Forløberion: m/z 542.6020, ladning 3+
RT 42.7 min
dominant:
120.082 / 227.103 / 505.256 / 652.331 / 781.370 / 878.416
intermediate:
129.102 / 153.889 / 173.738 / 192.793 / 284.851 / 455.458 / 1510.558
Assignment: VWDLSFPEFAMQR (high, 90%)
Bond coverage: 4 of 12
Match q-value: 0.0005
Source protein: CoB--CoM heterodisulfide reductase 1 iron-sulfur subunit A (DEACI_0457, A0A8S0W1S7)
Protein's organism: Acididesulfobacillus acetoxydans
Observed mass: 1624.784 Da
Interpreted peaks:
120.082: immonium F
227.103: PE internal
505.256: y4
652.331: y5
781.370: y6
878.416: y7

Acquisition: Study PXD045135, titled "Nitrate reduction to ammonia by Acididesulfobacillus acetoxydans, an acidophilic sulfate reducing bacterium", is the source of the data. The sample comes from Acididesulfobacillus acetoxydans. Experimental condition: strain: DSM 29876; material: cells; medium: anoxic basal medium with glycerol and yeast extract; time: mid-exponential phase; treatment: sulfate as electron acceptor (20 mM sulfate). Digestion of the proteins employed trypsin. Instrument and fragmentation method: Orbitrap Exploris 480, HCD.